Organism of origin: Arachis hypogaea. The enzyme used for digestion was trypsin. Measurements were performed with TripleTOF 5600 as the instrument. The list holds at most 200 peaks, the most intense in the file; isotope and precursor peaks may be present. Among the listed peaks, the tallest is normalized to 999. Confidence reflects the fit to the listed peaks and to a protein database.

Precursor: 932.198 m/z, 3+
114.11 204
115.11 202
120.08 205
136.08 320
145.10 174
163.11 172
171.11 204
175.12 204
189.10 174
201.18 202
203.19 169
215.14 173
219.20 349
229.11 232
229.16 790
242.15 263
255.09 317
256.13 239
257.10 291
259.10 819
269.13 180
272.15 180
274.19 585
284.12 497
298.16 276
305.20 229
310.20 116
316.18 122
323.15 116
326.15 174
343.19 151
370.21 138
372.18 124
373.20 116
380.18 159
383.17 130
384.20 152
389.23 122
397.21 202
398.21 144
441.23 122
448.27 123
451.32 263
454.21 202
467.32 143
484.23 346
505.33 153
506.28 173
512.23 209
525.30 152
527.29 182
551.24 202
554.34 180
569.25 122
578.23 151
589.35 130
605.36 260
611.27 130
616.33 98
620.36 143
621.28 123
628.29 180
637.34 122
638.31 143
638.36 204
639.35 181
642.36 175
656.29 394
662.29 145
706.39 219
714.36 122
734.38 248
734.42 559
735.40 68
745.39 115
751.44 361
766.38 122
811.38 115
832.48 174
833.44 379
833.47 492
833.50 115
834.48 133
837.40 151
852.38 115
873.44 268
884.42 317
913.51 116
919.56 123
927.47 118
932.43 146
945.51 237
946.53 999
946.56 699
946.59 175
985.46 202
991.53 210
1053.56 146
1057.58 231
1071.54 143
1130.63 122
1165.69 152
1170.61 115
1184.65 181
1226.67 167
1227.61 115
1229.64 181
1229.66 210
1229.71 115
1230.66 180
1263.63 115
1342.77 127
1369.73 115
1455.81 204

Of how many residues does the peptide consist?
The peptide has 25 residues.

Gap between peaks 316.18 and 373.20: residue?
The spacing comes out at 57.02. That corresponds to glycine (G), residue mass 57.02.

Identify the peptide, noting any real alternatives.
[iTRAQ8plex]-NSVEVLPGEILQILTPGGGGWGSPL (0.99)

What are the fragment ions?
229.16 (y_2 +PL) | 316.18 (y_3 +S) | 373.20 (y_4 +G) | 884.42 (y_10) | 985.46 (y_11 +T) | 506.28 (b_2 +[iTRAQ8plex]-NS) | 605.36 (b_3 +V) | 734.38 (b_4 +E) | 833.47 (b_5 +V) | 946.56 (b_6 +L) | 1229.66 (b_9 +PGE) | 1342.77 (b_10 +I) | 1455.81 (b_11 +L) | 114.11 (tag reporter) | 115.11 (tag reporter) | 834.48 (b_5 M+1) | 1230.66 (b_9 M+1)

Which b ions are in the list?
b2, b3, b4, b5, b6, b9, b10 and b11.

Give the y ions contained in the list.
y2, y3, y4, y10 and y11.

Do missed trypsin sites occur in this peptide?
None.